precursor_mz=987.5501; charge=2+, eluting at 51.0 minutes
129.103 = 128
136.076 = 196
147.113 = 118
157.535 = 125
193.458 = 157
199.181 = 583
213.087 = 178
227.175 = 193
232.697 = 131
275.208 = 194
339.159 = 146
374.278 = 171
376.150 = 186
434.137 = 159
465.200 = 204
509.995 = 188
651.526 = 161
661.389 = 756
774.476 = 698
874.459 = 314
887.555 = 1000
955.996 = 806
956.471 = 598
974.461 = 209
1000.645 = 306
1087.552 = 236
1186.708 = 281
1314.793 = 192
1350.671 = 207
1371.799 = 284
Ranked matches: {"LLSDSSGQWIILGTEVKK": "99%"}
Elemental formula: C89H148N22O28
Precursor error: +1.2 ppm
Intensity explained: 62%
Bond coverage: 11 of 17
Taxon: Homo sapiens
Assignments: 129.10 = y1-H2O; 147.11 = y1; 199.18 = a2; 227.18 = b2; 275.21 = y2; 374.28 = y3; 661.39 = y6; 774.48 = y7; 874.46 = y16^2; 887.56 = y8; 974.46 = b9; 1000.65 = y9; 1087.55 = b10; 1186.71 = y10; 1314.79 = y11; 1371.80 = y12

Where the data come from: The sample is from Homo sapiens. Peptides were generated by digestion with trypsin. The technique used to fragment the peptides was HCD.